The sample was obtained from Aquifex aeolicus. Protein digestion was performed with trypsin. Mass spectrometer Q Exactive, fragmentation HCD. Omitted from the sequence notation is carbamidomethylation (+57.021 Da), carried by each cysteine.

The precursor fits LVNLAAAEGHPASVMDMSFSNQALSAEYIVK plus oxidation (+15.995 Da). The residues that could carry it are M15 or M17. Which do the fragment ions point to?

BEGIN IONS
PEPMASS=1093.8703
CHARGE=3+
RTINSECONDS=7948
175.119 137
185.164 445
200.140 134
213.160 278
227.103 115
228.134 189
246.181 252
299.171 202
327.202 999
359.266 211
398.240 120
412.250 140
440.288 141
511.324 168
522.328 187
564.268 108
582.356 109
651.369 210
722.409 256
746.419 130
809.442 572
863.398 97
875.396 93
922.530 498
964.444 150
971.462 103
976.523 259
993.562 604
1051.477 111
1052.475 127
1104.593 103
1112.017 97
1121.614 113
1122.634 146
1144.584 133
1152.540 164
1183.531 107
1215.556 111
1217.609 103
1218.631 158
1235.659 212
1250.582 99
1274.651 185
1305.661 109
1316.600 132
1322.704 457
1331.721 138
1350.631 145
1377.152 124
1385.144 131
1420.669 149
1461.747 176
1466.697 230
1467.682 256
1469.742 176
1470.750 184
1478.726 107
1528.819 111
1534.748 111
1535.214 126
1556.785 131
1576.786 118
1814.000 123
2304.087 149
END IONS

LVNLAAAEGHPASVMDM[+15.9949]SFSNQALSAEYIVK, modified at M17. M17, not M15, is consistent with b15 at 1461.747 and b16 at 1576.786.

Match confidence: highly likely
Lower-ranked matches: LVNLAAAEGHPASVM[+15.9949]DMSFSNQALSAEYIVK (less likely)
Matched peaks, assuming the first:
327.202,b3
993.562,y9
809.442,y7
922.530,y8
1322.704,y12
185.164,a2
213.160,b2
976.523,b10
722.409,y6
246.181,y2
1235.659,y11
359.266,y3
651.369,y5
299.171,internal-NLA
228.134,internal-NL
522.328,y4
1470.750,y13 iso1
1469.742,y13
1461.747,b15
511.324,b5
1152.540,y21²⁺
1218.631,y11-NH3
2304.087,y21
1420.669,y27²⁺
440.288,b4
200.140,internal-NL-CO
1385.144,y26²⁺
1556.785,y14
398.240,internal-VNLA
1576.786,b16
1121.614,y10
1305.661,y12-NH3
582.356,b6
1104.593,y10-NH3